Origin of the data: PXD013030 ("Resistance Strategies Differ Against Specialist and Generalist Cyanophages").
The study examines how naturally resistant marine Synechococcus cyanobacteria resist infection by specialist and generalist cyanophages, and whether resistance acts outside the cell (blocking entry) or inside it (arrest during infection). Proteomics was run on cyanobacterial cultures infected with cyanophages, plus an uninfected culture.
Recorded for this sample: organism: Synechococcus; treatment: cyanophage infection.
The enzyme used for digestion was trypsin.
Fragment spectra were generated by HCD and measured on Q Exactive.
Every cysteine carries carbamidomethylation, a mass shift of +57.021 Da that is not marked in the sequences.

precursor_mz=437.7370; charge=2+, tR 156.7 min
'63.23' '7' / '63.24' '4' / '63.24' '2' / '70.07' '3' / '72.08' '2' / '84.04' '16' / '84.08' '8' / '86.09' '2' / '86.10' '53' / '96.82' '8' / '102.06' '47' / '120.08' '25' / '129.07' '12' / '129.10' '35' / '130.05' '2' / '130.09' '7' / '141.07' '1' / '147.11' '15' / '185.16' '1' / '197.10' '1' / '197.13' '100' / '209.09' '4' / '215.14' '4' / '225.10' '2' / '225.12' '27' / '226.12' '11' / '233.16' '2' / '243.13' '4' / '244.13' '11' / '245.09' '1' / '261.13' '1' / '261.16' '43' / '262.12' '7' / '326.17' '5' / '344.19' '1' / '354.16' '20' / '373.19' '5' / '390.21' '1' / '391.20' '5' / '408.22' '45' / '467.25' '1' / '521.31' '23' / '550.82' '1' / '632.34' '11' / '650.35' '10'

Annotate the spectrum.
{"y1": 147.11, "y2": 261.16, "y3": 408.22, "y4": 521.31, "y5": 650.35, "b2": 225.12, "b3": 354.16, "b4": 467.25, "y1-H2O": 129.10, "y1-NH3": 130.09, "y2-NH3": 244.13, "y3-NH3": 391.20, "y5-H2O": 632.34, "a1": 84.04, "a2": 197.13, "a3": 326.17, "int(IE-CO)": 215.14, "int(IE)": 243.13, "int(FN)": 262.12, "Imm-K-NH3": 84.08, "Imm-L/I": 86.10, "Imm-E": 102.06, "Imm-F": 120.08}

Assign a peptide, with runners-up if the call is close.
(pyro)-QIELFNK
Probability correct: 0.99

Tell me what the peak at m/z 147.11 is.
The m/z 147.11 peak is y1, meaning the last residue (K), charge 1+.

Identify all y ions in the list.
y1, y2, y3, y4 and y5.

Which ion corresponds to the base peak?
At m/z 197.13 the ion is a2, which denotes the first 2 residues (QI), charge 1+, minus CO.

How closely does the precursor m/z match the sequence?
Against the calculated m/z of 437.7371, the error is -0.2 ppm.